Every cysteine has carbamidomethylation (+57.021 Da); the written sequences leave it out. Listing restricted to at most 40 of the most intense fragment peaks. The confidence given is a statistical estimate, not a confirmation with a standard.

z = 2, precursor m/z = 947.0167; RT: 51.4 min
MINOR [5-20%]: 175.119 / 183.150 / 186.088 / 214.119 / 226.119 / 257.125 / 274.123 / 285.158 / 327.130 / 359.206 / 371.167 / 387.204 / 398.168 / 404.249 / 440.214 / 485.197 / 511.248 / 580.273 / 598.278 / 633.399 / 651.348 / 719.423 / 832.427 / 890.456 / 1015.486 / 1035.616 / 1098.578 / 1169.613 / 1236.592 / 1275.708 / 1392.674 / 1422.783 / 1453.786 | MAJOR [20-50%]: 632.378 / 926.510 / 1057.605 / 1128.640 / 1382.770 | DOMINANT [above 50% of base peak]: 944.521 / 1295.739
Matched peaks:
| m/z | ion |
|---|---|
| 175.119 | y1 |
| 633.399 | y5 |
| 1035.616 | y9 |
| 1295.739 | y11 |
| 1382.770 | y12 |
| 1453.786 | y13 |
| 890.456 | y16^2 |
| 440.214 | b4 |
| 511.248 | b5 |
| 598.278 | b6 |
| 580.273 | b6-18 |
| 183.150 | a2 |
| 327.130 | int PDN |
| 398.168 | int PDNA |
| 485.197 | int PDNAS |
Call: LPDNASPYTSTIVFLVR [good]
PTMs: none
Neutral mass: 1892.019 Da
Residues the ladder does not order: P2-N4, P7-Y8, T9-I12, V13-V16
Likely also present: VNAGQFFALPQSPQLFK [z=2] - b2 214.119, y5 632.378, y8 944.521, y9 1057.605, y10 1128.640, y11 1275.708

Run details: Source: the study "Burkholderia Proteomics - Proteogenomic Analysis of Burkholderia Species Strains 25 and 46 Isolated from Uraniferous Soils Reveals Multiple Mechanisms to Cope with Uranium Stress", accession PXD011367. Sample from Burkholderia sp. H5.7(2011). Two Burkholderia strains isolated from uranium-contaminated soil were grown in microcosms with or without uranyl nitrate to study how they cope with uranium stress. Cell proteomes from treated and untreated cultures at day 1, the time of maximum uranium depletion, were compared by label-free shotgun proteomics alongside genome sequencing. Recorded for this sample: strain: SRS-46; genome: SAMN08567954; material: cells; treatment: untreated (no uranium); dose: 0 µM uranium; time: 1 day; medium: 4 M medium with 0.04% yeast extract. Digestion was done with trypsin. The experiment used Q Exactive as its mass spectrometer.